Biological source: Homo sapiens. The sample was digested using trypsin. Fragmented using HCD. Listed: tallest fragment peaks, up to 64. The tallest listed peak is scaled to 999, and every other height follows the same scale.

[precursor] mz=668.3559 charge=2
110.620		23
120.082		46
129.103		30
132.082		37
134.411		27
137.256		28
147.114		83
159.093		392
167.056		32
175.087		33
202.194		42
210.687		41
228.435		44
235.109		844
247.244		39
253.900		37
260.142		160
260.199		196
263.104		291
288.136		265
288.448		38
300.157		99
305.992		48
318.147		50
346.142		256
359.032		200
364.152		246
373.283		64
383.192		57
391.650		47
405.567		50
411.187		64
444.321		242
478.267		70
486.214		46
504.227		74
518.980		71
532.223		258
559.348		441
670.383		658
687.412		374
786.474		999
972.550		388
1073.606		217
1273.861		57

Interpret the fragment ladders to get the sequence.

The uncharged mass of the precursor at m/z 668.3559 (2+) is 1334.697 Da.

The y-ion series, read from the C-terminus, with a start of 19.018 (water plus a proton):
y1 147.114: +128.096 = K
y2 260.199: +113.085 = L/I
y3 373.283: +113.084 = L/I
y4 444.321: +71.038 = A
y5 559.348: +115.027 = perhaps D
y6 687.412: +128.064 = Q
y7 786.474: +99.062 = V
y8 972.550: +186.076 = W
y9 1073.606: +101.056 = T
Whole peptide (MH+) minus the last y ion: 262.10 = maybe D + F, or M + M; order not shown

b series, read from the N-terminus, starting from a proton (1.007):
b2 263.104: +262.097 = maybe D + F, or M + M; order not shown
b3 364.152: +101.048 = T

Result: [262.097 Da]TWVQ[115.027 Da]ALLK, incomplete where a mass is shown. I and L are not distinguished.

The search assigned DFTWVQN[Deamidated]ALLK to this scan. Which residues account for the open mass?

DF weighs 262.095, for the gap of 262.097.
N[Deamidated] weighs 115.027, for the gap of 115.027.
Whole peptide: calculated 1334.687 Da, measured 1334.697.

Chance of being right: 99%
Assigned peaks: y1+ at 147.114, y2+ at 260.199, y3+ at 373.283, y4+ at 444.321, y5+ at 559.348, y6+ at 687.412, y7+ at 786.474, y8+ at 972.550, y9+ at 1073.606, b2+ at 263.104, b3+ at 364.152, y1-H2O+ at 129.103, y6-NH3+ at 670.383, y8-NH3++ at 478.267, b3-H2O+ at 346.142, b4-H2O+ at 532.223, a2+ at 235.109, int(TW-CO) at 260.142, int(TW) at 288.136, int(N[Deamidated]AL) at 300.157, F immonium at 120.082, W immonium at 159.093